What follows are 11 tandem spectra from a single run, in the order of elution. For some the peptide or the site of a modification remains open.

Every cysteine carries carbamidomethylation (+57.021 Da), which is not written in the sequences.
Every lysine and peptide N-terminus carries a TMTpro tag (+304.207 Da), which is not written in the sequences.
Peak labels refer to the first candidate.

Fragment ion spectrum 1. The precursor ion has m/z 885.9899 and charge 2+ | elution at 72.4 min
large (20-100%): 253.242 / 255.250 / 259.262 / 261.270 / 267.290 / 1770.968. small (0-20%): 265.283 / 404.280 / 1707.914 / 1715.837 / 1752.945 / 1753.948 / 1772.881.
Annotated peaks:
mz,ion
404.280,b1
1770.968,precursor
Putative peptide: VINCADNTGAK
Estimated probability: 0.55

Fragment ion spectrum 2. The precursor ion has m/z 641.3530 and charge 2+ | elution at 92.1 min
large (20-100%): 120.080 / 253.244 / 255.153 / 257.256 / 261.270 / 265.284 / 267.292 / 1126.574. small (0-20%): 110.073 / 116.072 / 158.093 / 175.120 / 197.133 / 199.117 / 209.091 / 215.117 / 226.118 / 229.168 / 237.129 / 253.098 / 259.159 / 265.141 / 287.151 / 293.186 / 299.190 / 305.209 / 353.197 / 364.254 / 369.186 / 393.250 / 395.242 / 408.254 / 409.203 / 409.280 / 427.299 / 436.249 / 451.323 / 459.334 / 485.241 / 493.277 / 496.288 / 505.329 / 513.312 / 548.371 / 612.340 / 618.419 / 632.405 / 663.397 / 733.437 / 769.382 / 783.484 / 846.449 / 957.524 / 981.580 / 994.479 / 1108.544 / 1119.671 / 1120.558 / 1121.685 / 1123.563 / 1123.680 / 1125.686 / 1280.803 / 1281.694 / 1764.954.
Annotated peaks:
mz,ion
175.120,y1
513.312,y4
846.449,y7
436.249,b1
493.277,b2
769.382,b4
994.479,b6
158.093,y1-NH3
496.288,y4-NH3
408.254,a1
612.340,a3
1281.694,precursor
120.080,imm. F
Putative peptide: MGFEPQIR
Estimated probability: 0.65

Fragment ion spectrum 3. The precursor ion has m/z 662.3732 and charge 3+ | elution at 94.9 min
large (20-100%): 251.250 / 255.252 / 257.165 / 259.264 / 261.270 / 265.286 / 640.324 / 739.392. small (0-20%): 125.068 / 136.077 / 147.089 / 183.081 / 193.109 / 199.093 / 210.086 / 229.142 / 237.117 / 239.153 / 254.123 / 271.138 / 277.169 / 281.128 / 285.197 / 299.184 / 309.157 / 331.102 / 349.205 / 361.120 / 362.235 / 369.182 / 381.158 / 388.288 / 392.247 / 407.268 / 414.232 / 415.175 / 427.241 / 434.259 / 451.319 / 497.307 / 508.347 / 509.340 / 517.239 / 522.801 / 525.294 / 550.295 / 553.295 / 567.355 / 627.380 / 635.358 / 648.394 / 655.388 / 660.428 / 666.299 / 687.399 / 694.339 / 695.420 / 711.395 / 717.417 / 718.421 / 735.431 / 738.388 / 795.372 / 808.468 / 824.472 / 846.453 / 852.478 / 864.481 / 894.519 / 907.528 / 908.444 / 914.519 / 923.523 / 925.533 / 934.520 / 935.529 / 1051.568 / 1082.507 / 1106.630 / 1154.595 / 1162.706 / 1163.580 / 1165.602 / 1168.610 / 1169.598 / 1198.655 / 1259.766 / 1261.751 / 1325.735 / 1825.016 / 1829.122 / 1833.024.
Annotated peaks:
mz,ion
451.319,y1
508.347,y2
648.394,y4
735.431,y5
934.520,y7
362.235,b1
525.294,b2
640.324,b3
739.392,b4
852.478,b5
923.523,b6
1051.568,b7
717.417,y5-H2O
846.453,y6-NH3
497.307,a2
711.395,a4
271.138,AQA internal
136.077,imm. Y
Putative peptide: GYDVIAQAQSGT[Dehydrated]GK
Estimated probability: 0.75
Lower-ranked matches: GYDVIAQAQS[Dehydrated]GTGK [0.10]

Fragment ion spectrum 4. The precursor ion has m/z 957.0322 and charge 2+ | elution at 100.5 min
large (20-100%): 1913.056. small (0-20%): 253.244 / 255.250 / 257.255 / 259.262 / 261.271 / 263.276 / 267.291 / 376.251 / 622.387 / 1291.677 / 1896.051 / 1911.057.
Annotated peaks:
mz,ion
1291.677,y9
376.251,b1
622.387,b3
1913.056,precursor
Putative peptide: AVFPNEDGSLQK
Estimated probability: 0.60

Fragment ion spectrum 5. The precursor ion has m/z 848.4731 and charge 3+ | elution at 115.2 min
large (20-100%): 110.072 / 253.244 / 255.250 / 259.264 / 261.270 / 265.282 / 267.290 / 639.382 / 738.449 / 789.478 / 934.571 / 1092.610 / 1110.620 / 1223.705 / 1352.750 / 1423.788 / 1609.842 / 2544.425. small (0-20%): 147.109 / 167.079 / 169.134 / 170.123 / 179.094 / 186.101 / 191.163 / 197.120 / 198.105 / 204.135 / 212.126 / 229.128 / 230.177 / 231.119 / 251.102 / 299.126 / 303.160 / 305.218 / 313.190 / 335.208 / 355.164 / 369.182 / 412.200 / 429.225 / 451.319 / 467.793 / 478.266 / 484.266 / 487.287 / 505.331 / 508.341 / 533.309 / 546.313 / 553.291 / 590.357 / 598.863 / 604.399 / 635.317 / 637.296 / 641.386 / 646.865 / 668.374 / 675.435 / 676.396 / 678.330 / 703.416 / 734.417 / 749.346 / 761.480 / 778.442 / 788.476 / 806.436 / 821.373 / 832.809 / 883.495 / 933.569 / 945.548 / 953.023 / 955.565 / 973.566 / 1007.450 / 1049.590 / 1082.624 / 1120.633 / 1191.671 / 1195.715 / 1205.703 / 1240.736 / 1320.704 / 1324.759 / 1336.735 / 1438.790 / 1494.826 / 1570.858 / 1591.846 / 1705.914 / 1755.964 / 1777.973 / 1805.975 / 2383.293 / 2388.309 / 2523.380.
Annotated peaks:
mz,ion
451.319,y1
508.341,y2
639.382,y3
738.449,y4
934.571,y6
467.793,y6++
1049.590,y7
1120.633,y8
1191.671,y9
1320.704,y10
1570.858,y12
505.331,b2
604.399,b3
675.435,b4
789.478,b5
973.566,b7
1110.620,b8
1223.705,b9
1352.750,b10
1423.788,b11
1494.826,b12
1609.842,b13
1805.975,b15
953.023,b16++
1092.610,b8-H2O
1205.703,b9-H2O
1591.846,b13-H2O
761.480,a5
1082.624,a8
1195.715,a9
1324.759,a10
1777.973,a15
355.164,AADP internal
635.317,PSHLEA internal
110.072,imm. H
Putative peptide: SLVANPSHLEAADPVVMGK
Estimated probability: 0.99
Chemical formula: C100[13C]14H189N25[15N]4O33S | Error: -3.9 ppm

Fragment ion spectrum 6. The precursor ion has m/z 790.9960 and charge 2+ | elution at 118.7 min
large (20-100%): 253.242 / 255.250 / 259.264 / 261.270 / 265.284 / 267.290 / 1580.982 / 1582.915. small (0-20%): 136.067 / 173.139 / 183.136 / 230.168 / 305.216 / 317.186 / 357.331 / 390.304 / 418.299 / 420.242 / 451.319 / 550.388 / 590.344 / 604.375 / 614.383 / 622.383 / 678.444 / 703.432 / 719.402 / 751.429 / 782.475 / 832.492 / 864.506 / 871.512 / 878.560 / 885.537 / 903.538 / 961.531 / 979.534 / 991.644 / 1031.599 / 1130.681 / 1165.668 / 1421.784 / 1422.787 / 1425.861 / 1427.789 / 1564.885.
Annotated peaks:
mz,ion
451.319,y1
550.388,y2
678.444,y3
878.560,y5
991.644,y6
420.242,b1
590.344,b3
703.432,b4
903.538,b6
1031.599,b7
1130.681,b8
885.537,b6-H2O
782.475,precursor-NH3++
1580.982,precursor
305.216,cleaved tag
Putative peptide: DGLISLQVK
Estimated probability: 0.75

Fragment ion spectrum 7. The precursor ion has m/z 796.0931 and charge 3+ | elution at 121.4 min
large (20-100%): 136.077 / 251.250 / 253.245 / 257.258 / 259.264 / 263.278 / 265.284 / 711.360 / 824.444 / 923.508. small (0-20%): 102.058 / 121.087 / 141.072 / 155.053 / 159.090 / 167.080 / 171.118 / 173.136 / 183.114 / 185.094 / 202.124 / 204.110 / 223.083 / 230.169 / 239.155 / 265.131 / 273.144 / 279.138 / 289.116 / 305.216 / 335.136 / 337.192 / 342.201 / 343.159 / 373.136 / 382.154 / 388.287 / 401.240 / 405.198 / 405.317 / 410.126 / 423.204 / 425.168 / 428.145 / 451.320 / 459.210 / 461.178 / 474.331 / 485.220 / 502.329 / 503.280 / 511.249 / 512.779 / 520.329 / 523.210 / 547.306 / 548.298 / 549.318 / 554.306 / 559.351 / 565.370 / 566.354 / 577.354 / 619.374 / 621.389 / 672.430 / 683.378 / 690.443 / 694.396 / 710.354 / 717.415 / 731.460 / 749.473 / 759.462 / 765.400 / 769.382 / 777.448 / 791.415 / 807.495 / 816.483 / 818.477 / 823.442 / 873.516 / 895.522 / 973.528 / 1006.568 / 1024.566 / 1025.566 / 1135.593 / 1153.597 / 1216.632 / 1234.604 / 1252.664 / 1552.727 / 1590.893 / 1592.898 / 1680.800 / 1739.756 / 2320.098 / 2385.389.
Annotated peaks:
mz,ion
451.320,y1
520.329,y2
577.354,y3
690.443,y4
503.280,y8++
548.298,b3
711.360,b4
824.444,b5
923.508,b6
1024.566,b7
1153.597,b8
1252.664,b9
502.329,y2-H2O
559.351,y3-H2O
672.430,y4-H2O
759.462,y5-H2O
816.483,y6-H2O
873.516,y7-H2O
1216.632,y10-NH3
1135.593,b8-H2O
895.522,a6
343.159,VEN internal
136.077,imm. Y
1025.566,b7 M+1
Putative peptide: GADYLVTEVENGGSLGS[Dehydrated]K
Estimated probability: 0.90
Chemical formula: C92[13C]14H170N22[15N]4O35 | Error: -4.1 ppm

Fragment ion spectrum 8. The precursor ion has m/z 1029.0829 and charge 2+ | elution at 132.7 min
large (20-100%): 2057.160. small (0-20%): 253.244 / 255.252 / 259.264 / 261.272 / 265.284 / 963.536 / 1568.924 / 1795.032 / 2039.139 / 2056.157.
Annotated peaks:
mz,ion
1568.924,b8
1795.032,b10
963.536,b11++
2057.160,precursor
Putative peptide: TFNQVEIKPEMI
Estimated probability: 0.85
Chemical formula: C81[13C]14H155N17[15N]4O26S | Error: -0.6 ppm

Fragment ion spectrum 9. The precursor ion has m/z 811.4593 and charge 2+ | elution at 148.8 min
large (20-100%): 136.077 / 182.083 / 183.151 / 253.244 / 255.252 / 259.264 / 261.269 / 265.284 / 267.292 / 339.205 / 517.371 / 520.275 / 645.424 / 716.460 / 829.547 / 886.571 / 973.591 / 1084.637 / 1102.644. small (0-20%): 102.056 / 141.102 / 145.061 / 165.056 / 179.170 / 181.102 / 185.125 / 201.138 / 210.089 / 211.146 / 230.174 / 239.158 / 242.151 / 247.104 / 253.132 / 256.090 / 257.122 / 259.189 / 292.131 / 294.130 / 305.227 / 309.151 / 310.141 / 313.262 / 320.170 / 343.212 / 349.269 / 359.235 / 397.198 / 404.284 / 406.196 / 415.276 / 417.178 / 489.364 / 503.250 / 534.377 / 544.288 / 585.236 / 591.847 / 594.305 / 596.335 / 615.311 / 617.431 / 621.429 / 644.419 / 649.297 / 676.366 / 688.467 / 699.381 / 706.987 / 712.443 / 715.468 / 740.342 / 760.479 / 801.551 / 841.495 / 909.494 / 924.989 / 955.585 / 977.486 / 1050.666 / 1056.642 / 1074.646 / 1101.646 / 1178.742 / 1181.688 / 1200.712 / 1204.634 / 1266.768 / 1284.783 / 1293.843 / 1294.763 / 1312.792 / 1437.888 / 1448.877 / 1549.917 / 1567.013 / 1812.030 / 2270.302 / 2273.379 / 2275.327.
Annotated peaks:
mz,ion
182.083,y1
310.141,y2
520.275,y4
977.486,y9
404.284,b1
517.371,b2
645.424,b3
716.460,b4
829.547,b5
886.571,b6
973.591,b7
1102.644,b8
1312.792,b10
292.131,y2-H2O
406.196,y3-NH3
503.250,y4-NH3
955.585,b7-H2O
1084.637,b8-H2O
1181.688,b9-H2O
1294.763,b10-H2O
489.364,a2
617.431,a3
688.467,a4
801.551,a5
1074.646,a8
1284.783,a10
242.151,ALG internal
339.205,PIQ internal
102.056,imm. E
136.077,imm. Y
Putative peptide: VLQALGSEPIQY
Estimated probability: 0.99
Chemical formula: C68[13C]7H121N15[15N]2O22 | Error: -0.4 ppm | From protein: Unconventional myosin-Ic (Myo1c, A0A8C2M4C8)

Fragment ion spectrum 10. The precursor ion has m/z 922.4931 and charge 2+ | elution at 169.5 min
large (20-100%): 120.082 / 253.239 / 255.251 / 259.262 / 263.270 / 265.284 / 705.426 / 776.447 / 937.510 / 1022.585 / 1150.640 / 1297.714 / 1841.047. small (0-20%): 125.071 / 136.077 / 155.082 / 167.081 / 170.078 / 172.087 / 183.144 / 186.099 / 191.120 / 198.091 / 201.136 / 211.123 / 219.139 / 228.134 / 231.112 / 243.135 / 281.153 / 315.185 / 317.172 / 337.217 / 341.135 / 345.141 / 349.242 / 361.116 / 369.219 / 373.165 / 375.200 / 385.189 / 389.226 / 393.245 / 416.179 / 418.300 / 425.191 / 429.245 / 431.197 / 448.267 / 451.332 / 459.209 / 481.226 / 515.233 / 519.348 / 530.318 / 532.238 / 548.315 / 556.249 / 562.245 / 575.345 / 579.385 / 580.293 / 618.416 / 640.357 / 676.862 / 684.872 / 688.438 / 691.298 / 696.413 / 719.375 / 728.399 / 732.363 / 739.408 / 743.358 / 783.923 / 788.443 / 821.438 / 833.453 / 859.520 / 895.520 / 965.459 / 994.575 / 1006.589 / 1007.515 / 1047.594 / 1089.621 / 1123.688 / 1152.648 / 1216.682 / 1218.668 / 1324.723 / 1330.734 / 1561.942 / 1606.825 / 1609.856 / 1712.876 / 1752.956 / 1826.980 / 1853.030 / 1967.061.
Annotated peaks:
mz,ion
418.300,b1
519.348,b2
776.447,b5
1022.585,b7
1150.640,b8
1297.714,b9
1712.876,b13
243.135,y2-H2O
459.209,y4-NH3
345.141,SQE internal
375.200,FVQ internal
416.179,ASQE internal
120.082,imm. F
Putative peptide: ITGEAFVQFASQEL
Estimated probability: 0.98
Chemical formula: C78[13C]7H131N17[15N]2O26 | Error: +1.5 ppm | From protein: Heterogeneous nuclear ribonucleoprotein F (Hnrnpf, A0A8C2M9S5)

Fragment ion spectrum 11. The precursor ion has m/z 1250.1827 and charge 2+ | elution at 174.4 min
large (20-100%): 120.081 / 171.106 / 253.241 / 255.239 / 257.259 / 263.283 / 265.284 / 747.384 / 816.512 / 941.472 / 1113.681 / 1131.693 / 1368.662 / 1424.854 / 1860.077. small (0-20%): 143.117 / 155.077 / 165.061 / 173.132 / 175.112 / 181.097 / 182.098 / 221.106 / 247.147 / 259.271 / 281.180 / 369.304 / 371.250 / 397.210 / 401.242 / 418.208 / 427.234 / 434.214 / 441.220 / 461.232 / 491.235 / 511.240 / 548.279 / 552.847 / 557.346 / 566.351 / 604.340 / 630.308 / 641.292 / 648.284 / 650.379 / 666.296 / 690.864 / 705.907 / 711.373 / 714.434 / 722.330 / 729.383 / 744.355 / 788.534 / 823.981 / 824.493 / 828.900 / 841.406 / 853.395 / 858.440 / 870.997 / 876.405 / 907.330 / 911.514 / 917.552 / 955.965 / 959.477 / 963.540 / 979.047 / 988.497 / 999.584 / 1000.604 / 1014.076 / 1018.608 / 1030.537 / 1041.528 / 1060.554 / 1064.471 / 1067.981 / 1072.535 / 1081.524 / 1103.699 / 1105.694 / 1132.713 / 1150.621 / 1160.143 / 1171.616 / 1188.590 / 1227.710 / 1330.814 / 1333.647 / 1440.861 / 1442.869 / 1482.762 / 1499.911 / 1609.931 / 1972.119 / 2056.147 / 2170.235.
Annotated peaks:
mz,ion
511.240,y4
853.395,y7
1368.662,y12
816.512,b5
917.552,b6
1018.608,b7
1131.693,b8
1442.869,b11
1499.911,b12
1860.077,b15
1000.604,b7-H2O
1113.681,b8-H2O
1424.854,b11-H2O
1972.119,b16-NH3
1103.699,a8
418.208,GFNV internal
120.081,imm. F
Putative peptide: LGEIVTTIPTIGFNVETVEY
Estimated probability: 0.90
Chemical formula: C109[13C]7H184N22[15N]2O36 | Error: +1.1 ppm

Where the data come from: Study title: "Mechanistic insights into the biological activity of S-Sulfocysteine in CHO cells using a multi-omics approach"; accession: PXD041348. The sample material stems from Cricetulus griseus. Experimental condition: run type: fraction series; strain: CHO-K1 GS; material: cells; extract: tryptic peptides, high pH reversed-phase fraction; fraction: fraction 3. Digestion enzyme: trypsin. The mass spectrometer used for acquisition was timsTOF Pro.